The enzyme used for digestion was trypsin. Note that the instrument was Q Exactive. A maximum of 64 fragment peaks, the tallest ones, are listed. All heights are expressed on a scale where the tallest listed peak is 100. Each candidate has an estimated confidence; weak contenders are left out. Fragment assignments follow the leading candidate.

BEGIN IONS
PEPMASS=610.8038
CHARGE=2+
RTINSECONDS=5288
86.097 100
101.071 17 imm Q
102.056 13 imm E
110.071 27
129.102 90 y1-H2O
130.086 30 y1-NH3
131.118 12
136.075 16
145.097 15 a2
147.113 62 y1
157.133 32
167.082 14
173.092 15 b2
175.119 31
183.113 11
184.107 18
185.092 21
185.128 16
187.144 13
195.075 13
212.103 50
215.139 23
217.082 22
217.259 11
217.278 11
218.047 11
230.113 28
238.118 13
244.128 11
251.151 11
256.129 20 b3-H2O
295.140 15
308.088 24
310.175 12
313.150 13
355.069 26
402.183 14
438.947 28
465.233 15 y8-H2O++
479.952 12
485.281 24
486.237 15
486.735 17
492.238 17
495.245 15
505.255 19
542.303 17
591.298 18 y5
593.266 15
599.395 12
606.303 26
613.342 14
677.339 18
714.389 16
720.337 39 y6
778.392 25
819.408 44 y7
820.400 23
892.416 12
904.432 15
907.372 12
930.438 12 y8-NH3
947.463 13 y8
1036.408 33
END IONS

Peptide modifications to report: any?
Modifications to report: none.

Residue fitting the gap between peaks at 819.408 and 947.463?
Observed difference: 128.055. Matching residue: glutamine (Q). Residue mass: 128.059.

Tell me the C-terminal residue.
It is lysine (K).

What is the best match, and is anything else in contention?
ATTQVEVDTEK (high, 99%)

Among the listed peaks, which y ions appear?
y1, y5, y6, y7 and y8.

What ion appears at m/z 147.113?
m/z 147.113: y1, the last residue (K), charge 1+.

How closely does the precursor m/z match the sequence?
The theoretical value, m/z 610.8039, yields a relative error of -0.1 ppm.